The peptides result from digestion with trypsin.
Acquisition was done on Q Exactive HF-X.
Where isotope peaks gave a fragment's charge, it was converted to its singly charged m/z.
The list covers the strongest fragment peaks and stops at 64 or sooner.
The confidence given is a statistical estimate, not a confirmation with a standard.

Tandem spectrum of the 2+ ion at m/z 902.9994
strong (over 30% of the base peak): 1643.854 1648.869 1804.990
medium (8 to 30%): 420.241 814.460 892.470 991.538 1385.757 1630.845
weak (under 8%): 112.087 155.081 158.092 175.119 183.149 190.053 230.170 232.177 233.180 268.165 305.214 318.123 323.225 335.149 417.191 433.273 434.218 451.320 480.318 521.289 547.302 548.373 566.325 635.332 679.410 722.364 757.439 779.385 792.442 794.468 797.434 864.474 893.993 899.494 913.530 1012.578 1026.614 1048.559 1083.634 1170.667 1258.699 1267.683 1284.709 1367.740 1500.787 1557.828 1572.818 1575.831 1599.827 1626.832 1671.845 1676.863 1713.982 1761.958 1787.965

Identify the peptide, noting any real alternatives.
[TMTpro]-DTNSGLVGPLLVC[Carbamidomethyl]R
Confidence: secure

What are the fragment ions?
112.09 -> R-NH3 immonium; 158.09 -> y1-NH3; 175.12 -> y1; 268.17 -> GPL internal; 305.21 -> cleaved tag; 318.12 -> y2-NH3; 335.15 -> y2; 417.19 -> y3-NH3; 420.24 -> b1; 434.22 -> y3; 521.29 -> b2; 547.30 -> y4; 635.33 -> b3; 722.36 -> b4; 757.44 -> y6; 779.39 -> b5; 797.43 -> y7-NH3; 814.46 -> y7; 864.47 -> a6; 892.47 -> b6; 893.99 -> precursor-H2O++; 913.53 -> y8; 991.54 -> b7; 1026.61 -> y9; 1048.56 -> b8; 1083.63 -> y10; 1170.67 -> y11; 1258.70 -> b10; 1267.68 -> y12-NH3; 1284.71 -> y12; 1367.74 -> y13-H2O; 1385.76 -> y13; 1804.99 -> precursor

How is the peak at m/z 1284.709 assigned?
What appears at m/z 1284.709 is y12, namely the last 12 residues (NSGLVGPLLVCR), charge 1+.

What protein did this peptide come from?
Ceruloplasmin-like (LOC103065384, A0A9F2RES5), residues 141 to 154.

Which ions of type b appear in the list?
b1, b2, b3, b4, b5, b6, b7, b8 and b10.

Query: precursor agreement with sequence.
Theoretical m/z 902.9992; mass error +0.3 ppm.